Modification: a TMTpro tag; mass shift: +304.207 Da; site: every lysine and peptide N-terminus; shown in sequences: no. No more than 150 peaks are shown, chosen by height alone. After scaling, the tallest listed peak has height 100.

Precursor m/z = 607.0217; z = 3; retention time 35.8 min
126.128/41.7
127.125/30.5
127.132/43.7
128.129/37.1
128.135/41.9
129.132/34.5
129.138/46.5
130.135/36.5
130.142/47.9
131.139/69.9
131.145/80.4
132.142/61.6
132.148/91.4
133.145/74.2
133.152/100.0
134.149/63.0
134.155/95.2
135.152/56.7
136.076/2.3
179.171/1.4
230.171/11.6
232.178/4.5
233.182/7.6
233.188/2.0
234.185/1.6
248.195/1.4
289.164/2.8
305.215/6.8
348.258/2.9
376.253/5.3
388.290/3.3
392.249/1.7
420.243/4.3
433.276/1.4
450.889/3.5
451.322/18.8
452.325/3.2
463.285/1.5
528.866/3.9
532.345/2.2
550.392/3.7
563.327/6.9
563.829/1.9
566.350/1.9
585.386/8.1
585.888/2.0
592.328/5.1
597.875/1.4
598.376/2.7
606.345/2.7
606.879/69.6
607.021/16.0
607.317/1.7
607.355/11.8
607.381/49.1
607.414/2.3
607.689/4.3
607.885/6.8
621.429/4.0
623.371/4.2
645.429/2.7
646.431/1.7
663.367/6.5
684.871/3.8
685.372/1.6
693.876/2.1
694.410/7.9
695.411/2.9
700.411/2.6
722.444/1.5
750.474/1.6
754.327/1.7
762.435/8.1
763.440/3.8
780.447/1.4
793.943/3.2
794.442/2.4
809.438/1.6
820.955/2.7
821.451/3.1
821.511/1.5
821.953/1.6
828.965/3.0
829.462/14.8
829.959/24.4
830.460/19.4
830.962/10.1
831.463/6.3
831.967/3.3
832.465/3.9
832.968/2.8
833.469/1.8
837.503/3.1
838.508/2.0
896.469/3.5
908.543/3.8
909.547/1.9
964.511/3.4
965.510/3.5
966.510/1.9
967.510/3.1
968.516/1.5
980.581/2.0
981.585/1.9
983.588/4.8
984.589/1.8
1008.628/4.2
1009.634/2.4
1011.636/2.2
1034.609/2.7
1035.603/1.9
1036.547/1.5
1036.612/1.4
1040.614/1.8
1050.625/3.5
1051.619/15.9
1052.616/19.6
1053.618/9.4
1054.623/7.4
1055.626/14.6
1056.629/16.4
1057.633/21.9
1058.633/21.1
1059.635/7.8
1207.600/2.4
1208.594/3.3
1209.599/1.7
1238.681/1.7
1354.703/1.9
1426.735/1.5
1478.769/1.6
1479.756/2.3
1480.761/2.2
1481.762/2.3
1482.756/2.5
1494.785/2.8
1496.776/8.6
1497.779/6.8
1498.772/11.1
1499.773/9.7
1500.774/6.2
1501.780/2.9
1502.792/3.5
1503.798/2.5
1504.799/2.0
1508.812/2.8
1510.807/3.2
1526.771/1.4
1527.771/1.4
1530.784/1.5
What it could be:
1. DKASDAGDK, probable
Modified residues: only the fixed ones
Monoisotopic mass: 1818.0305 Da
Bonds covered: 8 of 8
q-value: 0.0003
From protein: Disks large-associated protein 4 (Dlgap4, B1AZP2)
Organism: Mus musculus
Precursor neutral mass: 1818.043 Da
Residues whose order the peaks leave open: none
Peak identities: tag reporter (126.128), tag reporter (127.125), tag reporter (127.132), tag reporter (128.129), tag reporter (128.135), tag reporter (129.132), tag reporter (129.138), tag reporter (130.135), tag reporter (130.142), tag reporter (131.139), tag reporter (131.145), tag reporter (132.142), tag reporter (132.148), tag reporter (133.145), tag reporter (133.152), tag reporter (134.149), tag reporter (134.155), tag reporter (135.152), intact tag (305.215), a1 (392.249), b1 (420.243), y1 (451.322), y1 isotope (452.325), b5(2+) (563.327), b5(2+) isotope (563.829), y2 (566.350), p(3+) (607.021), p(3+) isotope (607.355), p(3+) 2nd isotope (607.689), y3 (623.371), b8(2+) (684.871), b8(2+) isotope (685.372), y4 (694.410), y4 isotope (695.411), y8(2+) (700.411), y5 (809.438), y6 (896.469), y7 (967.510), y7 isotope (968.516)

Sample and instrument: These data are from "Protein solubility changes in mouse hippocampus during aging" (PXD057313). organism=Mus musculus. Conditions of this sample: run type: fraction series; material: hippocampus; fraction: 40. Protease: trypsin. Setup: Orbitrap Exploris 480, HCD.